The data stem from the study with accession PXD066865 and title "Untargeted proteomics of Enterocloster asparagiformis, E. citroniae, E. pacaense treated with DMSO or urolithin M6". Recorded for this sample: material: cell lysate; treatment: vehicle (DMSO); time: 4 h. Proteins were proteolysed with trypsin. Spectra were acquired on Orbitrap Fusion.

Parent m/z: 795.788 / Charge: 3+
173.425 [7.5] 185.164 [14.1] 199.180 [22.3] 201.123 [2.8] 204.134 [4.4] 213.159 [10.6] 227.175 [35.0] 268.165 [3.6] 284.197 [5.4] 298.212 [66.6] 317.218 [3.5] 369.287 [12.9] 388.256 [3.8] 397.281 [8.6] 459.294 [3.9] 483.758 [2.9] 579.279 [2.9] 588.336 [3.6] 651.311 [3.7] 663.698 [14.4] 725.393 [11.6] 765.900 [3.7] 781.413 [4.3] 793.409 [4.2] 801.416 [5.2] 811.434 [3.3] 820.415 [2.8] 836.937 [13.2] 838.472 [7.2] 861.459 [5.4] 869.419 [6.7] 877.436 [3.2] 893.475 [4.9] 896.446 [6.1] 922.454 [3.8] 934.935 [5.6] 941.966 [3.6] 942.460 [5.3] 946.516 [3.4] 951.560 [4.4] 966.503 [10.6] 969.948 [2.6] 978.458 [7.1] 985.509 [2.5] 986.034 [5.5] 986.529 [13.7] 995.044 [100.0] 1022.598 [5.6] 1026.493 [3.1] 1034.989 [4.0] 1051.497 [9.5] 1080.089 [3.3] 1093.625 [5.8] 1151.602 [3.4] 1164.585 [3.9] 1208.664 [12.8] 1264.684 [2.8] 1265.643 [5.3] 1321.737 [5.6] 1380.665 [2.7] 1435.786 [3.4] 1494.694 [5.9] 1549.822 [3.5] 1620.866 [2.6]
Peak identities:
* 199.180 = a2
* 204.134 = y2
* 227.175 = b2
* 268.165 = internal AVP
* 284.197 = internal IAV
* 298.212 = b3
* 317.218 = y3
* 369.287 = a4
* 388.256 = y4
* 397.281 = b4
* 459.294 = y5
* 588.336 = y6
* 725.393 = y7
* 838.472 = y8
* 861.459 = y17++
* 946.516 = y19++
* 951.560 = y9
* 986.034 = y20-H2O++
* 986.529 = y20-NH3++
* 995.044 = y20++
* 1022.598 = y10
* 1080.089 = y22++
* 1093.625 = y11
* 1208.664 = y12
* 1321.737 = y13
* 1435.786 = y14
* 1549.822 = y15
* 1620.866 = y16
Candidates:
1. IIAVPGLTANNIDAALIHEAAIGK, 0.99
PTMs: none; Monoisotopic mass: 2384.3427 Da; Matched intensity: 65%; Bonds covered: 20 of 23; Protein match: SufB/sufD domain protein (CLOSTASPAR_04786, C0D689); Location: 253-276; Protein's organism: [Clostridium] asparagiforme; Measured neutral mass: 2384.342 Da; Residues whose order the peaks leave open: G6-L7, G23-K24